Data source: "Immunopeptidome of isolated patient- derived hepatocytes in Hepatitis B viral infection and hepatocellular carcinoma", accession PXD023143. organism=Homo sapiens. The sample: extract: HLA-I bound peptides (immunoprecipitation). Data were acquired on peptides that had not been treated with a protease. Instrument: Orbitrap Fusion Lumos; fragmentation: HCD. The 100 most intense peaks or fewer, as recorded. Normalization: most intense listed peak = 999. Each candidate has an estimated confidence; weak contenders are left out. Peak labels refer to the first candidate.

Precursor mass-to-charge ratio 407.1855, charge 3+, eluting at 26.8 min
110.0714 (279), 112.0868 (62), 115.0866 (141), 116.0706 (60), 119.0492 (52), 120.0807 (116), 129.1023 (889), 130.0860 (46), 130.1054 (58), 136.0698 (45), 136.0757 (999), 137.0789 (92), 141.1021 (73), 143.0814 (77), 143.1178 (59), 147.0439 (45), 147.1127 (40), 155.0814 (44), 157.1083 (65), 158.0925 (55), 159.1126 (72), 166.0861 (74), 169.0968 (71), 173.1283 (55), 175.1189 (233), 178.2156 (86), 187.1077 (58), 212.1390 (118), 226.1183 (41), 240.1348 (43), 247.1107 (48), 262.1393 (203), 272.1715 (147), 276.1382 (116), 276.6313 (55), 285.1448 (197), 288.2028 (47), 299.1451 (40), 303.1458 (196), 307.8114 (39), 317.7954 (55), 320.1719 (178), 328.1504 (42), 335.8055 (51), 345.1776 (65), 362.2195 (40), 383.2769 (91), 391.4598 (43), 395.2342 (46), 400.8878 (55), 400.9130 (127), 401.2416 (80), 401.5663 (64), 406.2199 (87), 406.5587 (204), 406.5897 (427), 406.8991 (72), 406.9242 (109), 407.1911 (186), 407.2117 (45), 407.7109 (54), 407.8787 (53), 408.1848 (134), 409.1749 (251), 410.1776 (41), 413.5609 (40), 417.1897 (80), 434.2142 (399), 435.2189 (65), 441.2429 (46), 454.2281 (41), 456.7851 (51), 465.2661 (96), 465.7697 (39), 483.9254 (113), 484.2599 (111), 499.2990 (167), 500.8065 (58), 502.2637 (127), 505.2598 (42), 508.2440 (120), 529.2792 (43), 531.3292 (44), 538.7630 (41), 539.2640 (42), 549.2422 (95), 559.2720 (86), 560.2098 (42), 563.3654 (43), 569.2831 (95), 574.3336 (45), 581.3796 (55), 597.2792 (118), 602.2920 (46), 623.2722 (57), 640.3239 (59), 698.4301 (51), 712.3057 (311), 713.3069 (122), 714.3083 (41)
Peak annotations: 262.1393 -> y2 +KD, 409.1749 -> y3 +M[+15.9949], 508.2440 -> y4 +V, 623.2722 -> y5 +D, 320.1719 -> b2 +YR, 434.2142 -> b3 +N, 597.2792 -> b4 +Y, 299.1451 -> b4^2, 712.3057 -> b5 +D, 345.1776 -> y3-CH4SO, 559.2720 -> y5-CH4SO, 303.1458 -> b2-NH3, 417.1897 -> b3-NH3, 569.2831 -> a4, 549.2422 -> internal-RNYD, 112.0868 -> immonium R-NH3, 136.0757 -> immonium Y, 137.0789 -> immonium Y M+1, 410.1776 -> y3 M+1, 435.2189 -> b3 M+1, 713.3069 -> b5 M+1, 714.3083 -> b5 M+2
ID: YRNYDVM[+15.9949]KD
Match confidence: 99%
Lower-ranked matches: none found
Mods: oxidation on M7
Formula: C52H78N14O18S
Backbone bonds with an ion: 6 of 8
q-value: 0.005
Protein match: Cytochrome c oxidase subunit 6C (COX6C, P09669)
Location: 53-61
Species: Homo sapiens
Precursor neutral mass: 1218.535 Da